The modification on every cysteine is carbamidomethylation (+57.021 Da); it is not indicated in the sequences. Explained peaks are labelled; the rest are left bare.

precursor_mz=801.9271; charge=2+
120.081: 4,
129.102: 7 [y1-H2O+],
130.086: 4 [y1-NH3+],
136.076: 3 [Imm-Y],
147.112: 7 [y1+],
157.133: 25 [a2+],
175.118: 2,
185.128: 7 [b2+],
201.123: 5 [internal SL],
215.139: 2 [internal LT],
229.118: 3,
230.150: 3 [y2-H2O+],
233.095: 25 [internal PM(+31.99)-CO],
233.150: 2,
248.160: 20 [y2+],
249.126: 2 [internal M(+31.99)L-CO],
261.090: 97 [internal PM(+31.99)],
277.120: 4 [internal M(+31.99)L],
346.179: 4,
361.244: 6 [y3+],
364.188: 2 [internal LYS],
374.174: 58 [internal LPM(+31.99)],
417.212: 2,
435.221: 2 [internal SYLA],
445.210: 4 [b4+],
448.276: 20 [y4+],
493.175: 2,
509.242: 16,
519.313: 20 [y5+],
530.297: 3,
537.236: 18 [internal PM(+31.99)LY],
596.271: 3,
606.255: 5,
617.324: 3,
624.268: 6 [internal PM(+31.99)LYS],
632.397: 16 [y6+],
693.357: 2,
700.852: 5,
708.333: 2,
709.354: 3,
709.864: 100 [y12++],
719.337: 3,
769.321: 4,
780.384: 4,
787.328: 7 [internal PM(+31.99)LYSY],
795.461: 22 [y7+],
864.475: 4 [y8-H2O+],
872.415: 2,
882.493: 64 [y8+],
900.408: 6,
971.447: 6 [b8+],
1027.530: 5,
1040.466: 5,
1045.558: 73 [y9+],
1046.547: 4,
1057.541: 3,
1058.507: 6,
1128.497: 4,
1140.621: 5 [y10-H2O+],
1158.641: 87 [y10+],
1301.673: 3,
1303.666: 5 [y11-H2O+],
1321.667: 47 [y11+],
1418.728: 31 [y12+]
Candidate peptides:
* ALPM(+31.99)LYSYLASLTK (0.90)
Mods: dioxidation on M4 | Formula: C74H119N15O22S | Monoisotopic mass: 1601.8375 Da | Matched intensity: 88% | Bonds covered: 12 of 13 | Protein: V-type proton ATPase subunit H (SMACR_04272, A0A8S9A232) | Species: Sordaria macrospora | Precursor neutral mass: 1601.840 Da | Residues the ladder does not order: A1-L2

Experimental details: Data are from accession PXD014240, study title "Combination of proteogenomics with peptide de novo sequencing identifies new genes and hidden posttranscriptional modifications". Sample species: Sordaria macrospora. Proteins were digested with trypsin.